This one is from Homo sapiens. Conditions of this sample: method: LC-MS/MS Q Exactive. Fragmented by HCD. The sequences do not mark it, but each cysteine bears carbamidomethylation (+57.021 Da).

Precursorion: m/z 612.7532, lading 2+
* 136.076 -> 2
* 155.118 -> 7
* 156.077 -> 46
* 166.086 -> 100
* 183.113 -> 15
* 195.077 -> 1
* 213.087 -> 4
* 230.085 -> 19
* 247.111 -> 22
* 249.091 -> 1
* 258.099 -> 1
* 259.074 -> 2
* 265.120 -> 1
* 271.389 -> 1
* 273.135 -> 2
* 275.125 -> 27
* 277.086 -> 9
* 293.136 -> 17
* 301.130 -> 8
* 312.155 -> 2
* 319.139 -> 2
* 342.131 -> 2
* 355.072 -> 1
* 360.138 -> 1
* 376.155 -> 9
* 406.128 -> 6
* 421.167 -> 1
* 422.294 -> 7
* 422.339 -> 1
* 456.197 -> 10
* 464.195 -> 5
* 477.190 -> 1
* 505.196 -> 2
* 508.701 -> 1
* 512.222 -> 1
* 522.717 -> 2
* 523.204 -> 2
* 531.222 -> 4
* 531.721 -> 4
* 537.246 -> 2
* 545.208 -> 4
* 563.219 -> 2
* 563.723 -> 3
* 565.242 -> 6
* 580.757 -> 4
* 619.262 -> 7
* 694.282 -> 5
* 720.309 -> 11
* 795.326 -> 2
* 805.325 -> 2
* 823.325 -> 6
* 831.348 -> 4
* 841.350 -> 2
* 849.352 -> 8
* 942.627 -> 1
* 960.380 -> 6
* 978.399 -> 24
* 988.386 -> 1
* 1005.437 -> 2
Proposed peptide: VM[Oxidation]EETYYHH
Match probability: 0.99
Formula: C54H73N13O18S; Explained intensity: 56%; Bond coverage: 8 of 8; Taxon: Homo sapiens; Order not shown by the fragments: none
Ions assigned:
156.077 → y_1
293.136 → y_2
456.197 → y_3
619.262 → y_4
720.309 → y_5
849.352 → y_6
978.399 → y_7
563.219 → y_8++
247.111 → b_2
376.155 → b_3
505.196 → b_4
275.125 → y_2-H2O
831.348 → y_6-H2O
960.380 → y_7-H2O
531.222 → y_8-CH4SO++
183.113 → b_2-CH4SO
312.155 → b_3-CH4SO
1005.437 → b_8-CH4SO
580.757 → prec-CH4SO++
342.131 → internal EET-H2O
360.138 → internal EET
406.128 → internal M[Oxidation]EE
464.195 → internal YYH
523.204 → internal EETY
565.242 → internal TYYH
136.076 → immonium Y
531.721 → y_8-CH4SO++ M+1
563.723 → y_8++ M+1